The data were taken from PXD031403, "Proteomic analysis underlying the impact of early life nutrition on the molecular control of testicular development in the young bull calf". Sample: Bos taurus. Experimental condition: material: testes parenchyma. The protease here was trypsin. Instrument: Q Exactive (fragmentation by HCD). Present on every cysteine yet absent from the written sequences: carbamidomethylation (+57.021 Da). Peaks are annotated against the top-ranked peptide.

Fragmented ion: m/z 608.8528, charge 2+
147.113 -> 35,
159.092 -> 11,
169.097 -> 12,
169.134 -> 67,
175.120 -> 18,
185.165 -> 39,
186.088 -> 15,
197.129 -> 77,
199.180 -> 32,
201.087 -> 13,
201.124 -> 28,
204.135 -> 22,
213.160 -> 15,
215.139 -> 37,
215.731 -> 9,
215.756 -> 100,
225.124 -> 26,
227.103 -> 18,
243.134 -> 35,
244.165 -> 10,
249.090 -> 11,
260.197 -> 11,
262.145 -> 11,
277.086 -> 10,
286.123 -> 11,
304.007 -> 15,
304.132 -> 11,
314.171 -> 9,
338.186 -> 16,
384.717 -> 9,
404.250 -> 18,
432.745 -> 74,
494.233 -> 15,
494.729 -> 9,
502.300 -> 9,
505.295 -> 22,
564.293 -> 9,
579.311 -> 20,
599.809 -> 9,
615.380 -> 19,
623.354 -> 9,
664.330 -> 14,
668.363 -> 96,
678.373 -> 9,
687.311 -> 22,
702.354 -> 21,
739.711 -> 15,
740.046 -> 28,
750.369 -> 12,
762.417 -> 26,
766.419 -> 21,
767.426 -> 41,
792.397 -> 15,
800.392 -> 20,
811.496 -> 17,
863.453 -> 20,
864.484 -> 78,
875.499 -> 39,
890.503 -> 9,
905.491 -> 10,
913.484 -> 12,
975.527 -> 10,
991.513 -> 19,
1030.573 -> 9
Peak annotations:
  147.113 y1
  260.197 y2
  502.300 y4
  615.380 y5
  762.417 y6
  875.499 y7
  243.134 b2
  225.124 b2-18
  215.139 a2
Proposed peptide: ELVLM(ox)IQNLK (99%)
PTMs: oxidation on M5; Chemical formula: C54H97N13O16S; Mass error: +1.1 ppm; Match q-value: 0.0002; Species: Bos taurus; Order not shown by the fragments: E1-L2, Q7-N8